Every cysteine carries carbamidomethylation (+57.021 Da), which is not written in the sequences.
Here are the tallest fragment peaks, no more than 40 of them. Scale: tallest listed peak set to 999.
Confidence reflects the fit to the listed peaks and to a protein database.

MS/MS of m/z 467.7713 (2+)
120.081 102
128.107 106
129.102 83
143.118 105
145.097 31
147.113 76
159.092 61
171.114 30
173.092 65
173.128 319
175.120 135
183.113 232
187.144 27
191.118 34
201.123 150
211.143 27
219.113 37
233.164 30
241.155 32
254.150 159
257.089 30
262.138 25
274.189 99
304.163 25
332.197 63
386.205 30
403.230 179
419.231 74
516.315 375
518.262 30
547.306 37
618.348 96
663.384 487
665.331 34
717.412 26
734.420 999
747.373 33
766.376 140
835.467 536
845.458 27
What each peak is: 120.081 imm F | 145.097 TA-CO internal | 173.092 TA internal | 173.128 a2 | 175.120 y1 | 183.113 b2-H2O | 191.118 AF-CO internal | 201.123 b2 | 219.113 AF internal | 254.150 b3-H2O | 304.163 y2 | 332.197 y5^2 | 386.205 y3-NH3 | 403.230 y3 | 419.231 b4 | 516.315 y4 | 663.384 y5 | 734.420 y6 | 835.467 y7
What it could be:
* VTAFIVER (0.99)
Modifications: none
Elemental formula: C43H71N11O12
Calculated mass: 933.5284 Da
Precursor mass error: -0.3 ppm
Backbone bonds with an ion: 7 of 7
Observed mass: 933.528 Da
Residues whose order the peaks leave open: none

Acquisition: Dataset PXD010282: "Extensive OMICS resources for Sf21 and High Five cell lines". Species in the dataset: Spodoptera frugiperda and Trichoplusia ni. The sample: strain: High Five; material: cells; extract: tryptic peptides, high pH reversed-phase prefractionated; method: MaxQuant Andromeda peak list, HCD FTMS. The peptides result from digestion with trypsin. Processing: isotope clusters collapsed and converted to charge 1; other peaks left as measured.